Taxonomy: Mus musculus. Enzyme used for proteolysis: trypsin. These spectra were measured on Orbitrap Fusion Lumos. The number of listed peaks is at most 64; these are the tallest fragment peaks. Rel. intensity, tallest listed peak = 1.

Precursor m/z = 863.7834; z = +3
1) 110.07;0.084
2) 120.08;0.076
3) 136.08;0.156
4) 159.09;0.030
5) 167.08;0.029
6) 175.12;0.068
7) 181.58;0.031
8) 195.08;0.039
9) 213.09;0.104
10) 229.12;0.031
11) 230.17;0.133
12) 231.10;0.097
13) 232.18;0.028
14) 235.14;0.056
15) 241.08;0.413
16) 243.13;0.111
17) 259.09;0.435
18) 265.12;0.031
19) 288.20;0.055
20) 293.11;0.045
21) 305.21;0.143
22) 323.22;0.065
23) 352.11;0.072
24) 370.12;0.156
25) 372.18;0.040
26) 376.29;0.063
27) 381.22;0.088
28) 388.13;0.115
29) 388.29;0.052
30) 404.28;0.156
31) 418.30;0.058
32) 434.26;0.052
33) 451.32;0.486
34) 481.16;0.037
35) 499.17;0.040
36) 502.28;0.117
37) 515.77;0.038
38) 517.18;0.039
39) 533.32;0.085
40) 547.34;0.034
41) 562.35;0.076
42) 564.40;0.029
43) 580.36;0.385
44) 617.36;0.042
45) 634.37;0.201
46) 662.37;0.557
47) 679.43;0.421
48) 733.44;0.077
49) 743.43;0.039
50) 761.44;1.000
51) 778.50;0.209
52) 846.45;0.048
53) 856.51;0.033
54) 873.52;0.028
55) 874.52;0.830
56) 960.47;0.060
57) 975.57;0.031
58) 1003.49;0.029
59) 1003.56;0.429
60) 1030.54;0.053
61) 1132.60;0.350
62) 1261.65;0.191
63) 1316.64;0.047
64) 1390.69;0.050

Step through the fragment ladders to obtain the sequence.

The precursor sits at m/z 863.7834 with charge 3+, so the neutral mass is 2588.328 Da.

y series, read from the C-terminus, starting from water plus a proton (19.018):
y1 451.32: +432.30 = K(+304.21)
y2 580.36: +129.04 = E
y3 679.43: +99.07 = V
y4 778.50: +99.07 = V
Intact peptide (MH+) less the final y ion: 1810.84 = an open gap

Reading the b ions from the N-terminus, with a proton (1.007) as the start:
b1 404.28: +403.27 = V with the terminal +304.21
b2 533.32: +129.04 = E
b3 662.37: +129.05 = E
b4 761.44: +99.07 = V
b5 874.52: +113.08 = L/I
b6 1003.56: +129.04 = E
b7 1132.60: +129.04 = E
b8 1261.65: +129.05 = E
b9 1390.69: +129.04 = E

b 1390.69 plus y 778.50 differs from the neutral mass plus two protons by 421.15 = an open gap

The steps fix (+304.21)-VEEVLEEEE[421.15]VVEK(+304.21), where a mass stands for residues that they leave open. L is written for L/I.

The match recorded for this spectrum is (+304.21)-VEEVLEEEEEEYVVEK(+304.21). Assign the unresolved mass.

421.15 = EEY (calculated 421.149)
Its calculated mass is 2588.324 Da, and the precursor gives 2588.328.

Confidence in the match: 99%
Fragment annotation: 136.08 is Y immonium; 229.12 is int. EV; 231.10 is int. EE-CO; 241.08 is int. EE-H2O; 243.13 is int. LE; 259.09 is int. EE; 265.12 is int. EY-CO; 293.11 is int. EY; 305.21 is whole tag; 370.12 is int. EEE-H2O; 372.18 is int. LEE; 376.29 is a1; 388.13 is int. EEE; 404.28 is b1; 451.32 is y1; 517.18 is int. EEEE; 533.32 is b2; 562.35 is y2-H2O; 580.36 is y2; 634.37 is a3; 662.37 is b3; 679.43 is y3; 733.44 is a4; 743.43 is b4-H2O; 761.44 is b4; 778.50 is y4; 856.51 is b5-H2O; 874.52 is b5; 975.57 is a6; 1003.56 is b6; 1132.60 is b7; 1261.65 is b8; 1390.69 is b9